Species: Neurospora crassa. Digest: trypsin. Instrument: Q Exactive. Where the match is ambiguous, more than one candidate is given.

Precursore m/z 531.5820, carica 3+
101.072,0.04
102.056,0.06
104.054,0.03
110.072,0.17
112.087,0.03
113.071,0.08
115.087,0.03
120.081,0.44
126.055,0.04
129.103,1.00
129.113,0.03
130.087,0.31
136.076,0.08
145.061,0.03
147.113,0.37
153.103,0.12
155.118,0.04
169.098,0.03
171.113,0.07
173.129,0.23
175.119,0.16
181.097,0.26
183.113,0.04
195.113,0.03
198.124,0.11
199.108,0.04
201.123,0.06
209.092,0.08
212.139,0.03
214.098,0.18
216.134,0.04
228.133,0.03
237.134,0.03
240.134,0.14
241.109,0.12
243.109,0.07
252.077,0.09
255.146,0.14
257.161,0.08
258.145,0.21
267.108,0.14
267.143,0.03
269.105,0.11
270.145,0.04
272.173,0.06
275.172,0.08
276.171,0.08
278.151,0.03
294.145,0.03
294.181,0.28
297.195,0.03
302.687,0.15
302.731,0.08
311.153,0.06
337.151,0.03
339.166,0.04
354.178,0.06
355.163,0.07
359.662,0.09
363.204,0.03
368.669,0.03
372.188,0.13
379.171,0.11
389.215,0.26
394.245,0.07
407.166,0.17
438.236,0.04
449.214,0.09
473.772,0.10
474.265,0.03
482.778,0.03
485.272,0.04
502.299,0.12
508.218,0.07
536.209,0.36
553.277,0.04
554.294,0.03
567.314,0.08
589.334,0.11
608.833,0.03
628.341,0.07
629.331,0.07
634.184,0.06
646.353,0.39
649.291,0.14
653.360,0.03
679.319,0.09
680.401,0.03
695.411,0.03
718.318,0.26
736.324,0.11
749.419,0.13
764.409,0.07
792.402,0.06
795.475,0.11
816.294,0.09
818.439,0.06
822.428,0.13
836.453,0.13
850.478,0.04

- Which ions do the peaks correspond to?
  y1 = 147.113 | y2 = 275.172 | y3 = 389.215 | y3²⁺ = 195.113 | y4 = 502.299 | y5 = 589.334 | y6 = 646.353 | b5 = 634.184 | y1-H2O = 129.103 | y1-NH3 = 130.087 | y2-H2O = 257.161 | y2-NH3 = 258.145 | y3-NH3 = 372.188 | y4-NH3 = 485.272 | y6-H2O = 628.341 | y6-NH3 = 629.331 | b4-H3PO4 = 407.166 | b5-H3PO4 = 536.209 | b6-H3PO4 = 649.291 | b7-H3PO4 = 736.324 | b7-H2O = 816.294 | b7-H3PO4²⁺ = 368.669 | Q immonium = 101.072 | E immonium = 102.056 | H immonium = 110.072

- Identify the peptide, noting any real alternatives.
  - S(+79.97)AEHELSLGSLNQK: 99%